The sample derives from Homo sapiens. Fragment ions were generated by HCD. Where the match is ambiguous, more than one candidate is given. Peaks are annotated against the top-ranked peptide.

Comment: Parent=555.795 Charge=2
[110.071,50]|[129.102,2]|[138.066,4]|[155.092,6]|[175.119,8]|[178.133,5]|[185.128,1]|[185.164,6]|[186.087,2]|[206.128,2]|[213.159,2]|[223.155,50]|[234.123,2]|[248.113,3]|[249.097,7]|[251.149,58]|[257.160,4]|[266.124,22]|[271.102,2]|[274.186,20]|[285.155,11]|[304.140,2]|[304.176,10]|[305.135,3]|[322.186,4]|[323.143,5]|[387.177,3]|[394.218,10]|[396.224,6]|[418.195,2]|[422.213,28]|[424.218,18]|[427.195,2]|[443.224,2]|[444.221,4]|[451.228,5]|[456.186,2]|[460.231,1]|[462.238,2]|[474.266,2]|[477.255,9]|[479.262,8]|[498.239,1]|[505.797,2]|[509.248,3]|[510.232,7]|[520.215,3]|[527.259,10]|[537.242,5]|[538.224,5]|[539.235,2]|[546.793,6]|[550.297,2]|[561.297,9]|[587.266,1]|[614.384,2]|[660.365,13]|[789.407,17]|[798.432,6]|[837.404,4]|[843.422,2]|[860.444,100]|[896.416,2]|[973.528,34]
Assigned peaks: 175.119 = y1 +R; 274.186 = y2 +V; 474.266 = y4 +AE; 561.297 = y5 +S; 660.365 = y6 +V; 789.407 = y7 +E; 860.444 = y8 +A; 973.528 = y9 +L; 251.149 = b2 +HL; 322.186 = b3 +A; 451.228 = b4 +E; 550.297 = b5 +V; 837.404 = b8 +SAE; 257.160 = y2-NH3; 843.422 = y8-NH3; 422.213 = y8-NH3^2+; 304.176 = b3-H2O; 223.155 = a2; 546.793 = parent-H2O^2+; 185.128 = int(LA); 110.071 = immonium H
Hits:
  HLAEVSAEVR (confidence 99%)
Mods: none
Elemental formula: C47H79N15O16
Theoretical neutral mass: 1109.5829 Da
Intensity explained: 68%
From protein: Outer kinetochore KNL1 complex subunit ZWINT (ZWINT, O95229)
Species: Homo sapiens
Order not fixed by the main ion series: A7-E8